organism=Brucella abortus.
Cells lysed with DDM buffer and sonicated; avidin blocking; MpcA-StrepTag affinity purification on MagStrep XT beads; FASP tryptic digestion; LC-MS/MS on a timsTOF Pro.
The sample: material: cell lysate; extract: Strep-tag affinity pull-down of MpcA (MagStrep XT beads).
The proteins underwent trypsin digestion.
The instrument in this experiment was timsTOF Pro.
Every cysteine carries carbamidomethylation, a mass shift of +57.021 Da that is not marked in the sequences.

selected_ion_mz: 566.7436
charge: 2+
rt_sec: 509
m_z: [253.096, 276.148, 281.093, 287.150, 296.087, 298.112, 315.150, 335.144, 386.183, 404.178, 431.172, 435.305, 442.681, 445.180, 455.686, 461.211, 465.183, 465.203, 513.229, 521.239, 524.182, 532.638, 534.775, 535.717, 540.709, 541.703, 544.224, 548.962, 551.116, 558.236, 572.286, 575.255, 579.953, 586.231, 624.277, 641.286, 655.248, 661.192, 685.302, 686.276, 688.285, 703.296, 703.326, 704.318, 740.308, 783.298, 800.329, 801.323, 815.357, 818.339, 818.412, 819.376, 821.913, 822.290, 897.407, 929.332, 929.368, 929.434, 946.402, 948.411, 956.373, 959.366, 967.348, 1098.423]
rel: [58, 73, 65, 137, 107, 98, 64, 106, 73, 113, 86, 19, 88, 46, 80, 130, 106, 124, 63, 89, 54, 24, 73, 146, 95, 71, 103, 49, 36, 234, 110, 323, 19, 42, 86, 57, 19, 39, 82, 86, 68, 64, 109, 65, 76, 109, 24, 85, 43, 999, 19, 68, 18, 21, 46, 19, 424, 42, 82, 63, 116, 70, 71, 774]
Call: WQDQNGNDR
Estimated probability: 99%
Not ruled out: nothing close
Mods: none; Molecular formula: C45H65N17O18; Precursor error: +2.9 ppm; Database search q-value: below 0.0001; From protein: Single-stranded DNA-binding protein (ssb, P0C118); Position in protein: 89-97; Order not fixed by the main ion series: G6-R9
Matched peaks: a2 (287.150) | b2 (315.150) | y3-H2O (386.183) | y4 (461.211) | y8-NH3++ (465.183) | b4 (558.236) | y5 (575.255) | b5-NH3 (655.248) | y6-H2O (685.302) | y6-NH3 (686.276) | y6 (703.326) | y7-H2O (800.329) | y7-NH3 (801.323) | y7 (818.339) | y8-NH3 (929.368) | y8 (946.402)